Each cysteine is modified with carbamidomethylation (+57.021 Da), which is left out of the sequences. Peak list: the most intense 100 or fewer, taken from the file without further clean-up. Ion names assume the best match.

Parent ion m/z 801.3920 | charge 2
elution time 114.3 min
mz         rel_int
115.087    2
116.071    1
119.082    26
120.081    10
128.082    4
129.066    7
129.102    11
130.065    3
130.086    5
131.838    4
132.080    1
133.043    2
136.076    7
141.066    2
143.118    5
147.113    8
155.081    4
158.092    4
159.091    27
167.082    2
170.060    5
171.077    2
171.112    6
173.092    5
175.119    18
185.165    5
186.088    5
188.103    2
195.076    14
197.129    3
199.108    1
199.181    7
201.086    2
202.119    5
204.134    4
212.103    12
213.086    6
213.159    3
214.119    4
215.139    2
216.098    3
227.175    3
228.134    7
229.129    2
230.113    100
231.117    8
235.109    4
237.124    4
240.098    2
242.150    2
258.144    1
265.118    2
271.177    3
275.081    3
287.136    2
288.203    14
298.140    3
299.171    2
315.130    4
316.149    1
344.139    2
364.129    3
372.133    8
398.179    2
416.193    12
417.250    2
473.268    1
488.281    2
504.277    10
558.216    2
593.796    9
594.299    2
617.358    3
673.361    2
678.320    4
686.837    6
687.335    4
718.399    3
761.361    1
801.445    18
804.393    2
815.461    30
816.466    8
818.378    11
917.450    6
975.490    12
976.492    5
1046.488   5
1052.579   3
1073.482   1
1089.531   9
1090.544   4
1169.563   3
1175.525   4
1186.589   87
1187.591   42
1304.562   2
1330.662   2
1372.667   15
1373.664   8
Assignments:
175.119 → y1
288.203 → y2
417.250 → y3
504.277 → y4
617.358 → y5
815.461 → y7
975.490 → y8
1089.531 → y9
1186.589 → y10
593.796 → y10++
1372.667 → y11
686.837 → y11++
230.113 → b2
416.193 → b3
158.092 → y1-NH3
271.177 → y2-NH3
1169.563 → y10-NH3
678.320 → y11-NH3++
212.103 → b2-H2O
213.086 → b2-NH3
398.179 → b3-H2O
202.119 → a2
171.112 → internal PT-CO
197.129 → internal TI-H2O
199.108 → internal PT
215.139 → internal TI
275.081 → internal NC
372.133 → internal PNC
558.216 → internal WPNC
133.043 → C(cam) immonium
159.091 → W immonium
231.117 → b2 M+1
594.299 → y10++ M+1
687.335 → y11++ M+1
816.466 → y7 M+1
976.492 → y8 M+1
1090.544 → y9 M+1
1187.591 → y10 M+1
1373.664 → y11 M+1
Plausible peptides:
  TQWPNCPTISEIR (0.99)
Elemental formula: C69H108N20O22S
Calculated monoisotopic mass: 1600.7668 Da
Mass error: +1.7 ppm
Explained intensity: 65%
Backbone bonds with an ion: 10 of 12
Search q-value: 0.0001

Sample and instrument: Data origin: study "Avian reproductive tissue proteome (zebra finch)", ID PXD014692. This sample is of Taeniopygia guttata origin. Sample conditions: run type: fraction series; extract: RIPA buffer protein extract, SDS-PAGE in-gel tryptic digest. Proteolytic enzyme: trypsin. The measurements used Q Exactive as the mass spectrometer and HCD for fragmentation.